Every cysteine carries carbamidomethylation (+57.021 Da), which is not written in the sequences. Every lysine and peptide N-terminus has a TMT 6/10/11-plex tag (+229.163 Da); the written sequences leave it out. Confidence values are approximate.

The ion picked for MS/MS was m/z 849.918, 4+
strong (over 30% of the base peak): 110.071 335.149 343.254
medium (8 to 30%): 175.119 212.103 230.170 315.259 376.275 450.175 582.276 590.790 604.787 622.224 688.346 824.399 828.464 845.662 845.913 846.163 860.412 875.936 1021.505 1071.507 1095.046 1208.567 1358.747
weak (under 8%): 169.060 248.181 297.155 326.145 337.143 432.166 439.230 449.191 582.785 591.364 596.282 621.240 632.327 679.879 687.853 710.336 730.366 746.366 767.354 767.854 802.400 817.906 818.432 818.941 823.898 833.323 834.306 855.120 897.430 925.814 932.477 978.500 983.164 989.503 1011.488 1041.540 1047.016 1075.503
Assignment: LCENNPNHPNNIFIDAIKPDGDN(+0.98)CR, firm
Chemical formula: C138[13C]8H228N40[15N]2O47S2 | Calculated monoisotopic mass: 3395.6393 Da | Share of listed intensity explained: 78% | Source protein: Adenylate kinase (adk, A0A6P1ZIH6) | Residues: 128-152 | Observed mass: 3395.643 Da | Stretches of unproven order: C2-E3, P6-N7, P9-N10, I14-D15, A16-I17, P19-D20, G21-D22
Annotation: y2 = 335.149 | H immonium = 110.071 | b1 = 343.254 | precursor-NH3 4+ isotope = 845.913 | y17 2+ = 1095.046 | b7 = 1071.507 | precursor-NH3 4+ 2nd isotope = 846.163 | b8 2+ = 604.787 | b5 = 860.412 | y10 2+ = 688.346 | y3 = 450.175 | cleaved tag = 230.170 | b23 3+ = 1021.505 | precursor-NH3 4+ = 845.662 | y5 = 622.224 | b8 = 1208.567 | y1 = 175.119 | int NP = 212.103 | y13 2+ = 875.936 | a1 = 315.259 | b12 2+ isotope = 824.399 | b18 3+ = 855.120 | int NNP = 326.145 | y7 = 834.306 | y15 2+ = 989.503 | b12 2+ = 823.898 | b4 = 746.366 | b11 2+ isotope = 767.854 | b11 2+ = 767.354 | b20 3+ = 925.814 | b15 2+ = 1011.488 | y17 3+ = 730.366 | y8 2+ = 596.282 | b22 3+ = 983.164 | b13 2+ = 897.430 | b3 = 632.327 | y12 2+ = 802.400 | int PNNI = 439.230 | y3-H2O = 432.166 | b10 2+ = 710.336 | y14 2+ = 932.477

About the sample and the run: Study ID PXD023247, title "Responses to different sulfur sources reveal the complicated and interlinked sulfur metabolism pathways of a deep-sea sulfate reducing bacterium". The sample material stems from Oceanidesulfovibrio marinus. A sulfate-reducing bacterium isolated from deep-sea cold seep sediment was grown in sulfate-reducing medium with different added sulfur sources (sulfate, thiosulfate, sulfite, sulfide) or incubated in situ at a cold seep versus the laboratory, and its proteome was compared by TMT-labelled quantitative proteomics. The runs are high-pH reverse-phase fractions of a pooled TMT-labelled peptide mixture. Conditions of this sample: run type: fraction series; strain: CS1; material: cells. Cleavage enzyme: trypsin. Run on Q Exactive Plus, fragmented with HCD.